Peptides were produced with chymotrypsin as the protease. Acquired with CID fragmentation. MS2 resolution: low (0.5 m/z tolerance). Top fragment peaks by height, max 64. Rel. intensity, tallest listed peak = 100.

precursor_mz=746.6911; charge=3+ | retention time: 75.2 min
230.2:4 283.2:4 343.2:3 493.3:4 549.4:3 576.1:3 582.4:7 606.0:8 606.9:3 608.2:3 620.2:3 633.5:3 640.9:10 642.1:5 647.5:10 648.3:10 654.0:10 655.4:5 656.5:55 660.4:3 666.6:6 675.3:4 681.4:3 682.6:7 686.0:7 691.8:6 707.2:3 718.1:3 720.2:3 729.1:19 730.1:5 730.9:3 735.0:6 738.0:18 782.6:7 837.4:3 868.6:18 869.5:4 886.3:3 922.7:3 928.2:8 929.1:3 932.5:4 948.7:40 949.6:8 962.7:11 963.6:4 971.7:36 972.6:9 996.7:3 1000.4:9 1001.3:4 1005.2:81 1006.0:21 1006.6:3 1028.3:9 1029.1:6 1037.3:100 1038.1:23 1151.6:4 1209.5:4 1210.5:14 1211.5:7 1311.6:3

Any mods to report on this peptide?
Yes, the peptide is modified: carbamidomethylation on C4.

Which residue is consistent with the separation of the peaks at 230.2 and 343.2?
The two peaks differ by 113.0; this matches leucine or isoleucine (L/I), residue mass 113.1.

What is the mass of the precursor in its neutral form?
2237.051 Da, found by subtracting 1.00728 from the m/z and multiplying the difference by 3.

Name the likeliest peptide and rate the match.
TQLC[+57.0215]GDEKPPLIRSSGDSMF (prob. 99%)

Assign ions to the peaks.
- 230.2: b2
- 343.2: b3
- 620.2: b11 2+
- 654.0: y12 2+
- 675.3: b6
- 718.1: y13 2+
- 782.6: y14 2+
- 868.6: y16 2+
- 886.3: y8
- 928.2: b17 2+
- 932.5: b8
- 948.7: y17 2+
- 962.7: b18-H2O 2+
- 971.7: b18 2+
- 1005.2: y18 2+
- 1037.3: b19 2+
- 1209.5: y11

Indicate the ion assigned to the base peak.
m/z 1037.3 is labelled b19 2+, which refers to the first 19 residues (TQLCGDEKPPLIRSSGDSM), charge 2+.

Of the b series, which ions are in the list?
b2, b3, b6, b8, b11, b17, b18 and b19.